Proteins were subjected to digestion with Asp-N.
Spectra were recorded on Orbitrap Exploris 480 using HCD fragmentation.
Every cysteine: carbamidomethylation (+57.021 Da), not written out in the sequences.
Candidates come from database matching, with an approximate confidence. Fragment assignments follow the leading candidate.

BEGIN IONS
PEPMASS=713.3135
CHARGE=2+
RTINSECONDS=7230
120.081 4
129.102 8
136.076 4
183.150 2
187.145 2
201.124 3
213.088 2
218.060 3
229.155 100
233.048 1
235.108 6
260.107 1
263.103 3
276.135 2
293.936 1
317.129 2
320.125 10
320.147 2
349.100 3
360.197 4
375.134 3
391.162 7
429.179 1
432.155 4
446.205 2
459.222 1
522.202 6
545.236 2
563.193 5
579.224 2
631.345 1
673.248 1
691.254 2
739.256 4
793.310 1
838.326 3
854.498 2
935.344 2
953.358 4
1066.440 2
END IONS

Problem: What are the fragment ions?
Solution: {"imm. F": 120.08, "internal-GC": 218.06, "y2": 229.16, "a2": 235.11, "internal-CV": 260.11, "b2": 263.10, "internal-FGA": 276.14, "internal-GCV": 317.13, "b3": 320.13, "internal-MGC": 349.10, "y3": 360.20, "internal-CVD": 375.13, "b4": 391.16, "internal-GCVD": 432.16, "b5": 522.20, "b6": 579.22, "b7": 739.26, "b8": 838.33, "b9-H2O": 935.34, "b9": 953.36, "b10": 1066.44}

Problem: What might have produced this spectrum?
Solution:
1. DFGAMGCVDIMPL, probability 99%

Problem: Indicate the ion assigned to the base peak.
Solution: The signal at m/z 229.155 corresponds to y2, namely the last 2 residues (PL), charge 1+.

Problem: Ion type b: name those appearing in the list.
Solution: b2, b3, b4, b5, b6, b7, b8, b9 and b10.

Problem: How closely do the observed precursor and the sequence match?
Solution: The computed m/z is 713.3142; the error is therefore -1.0 ppm.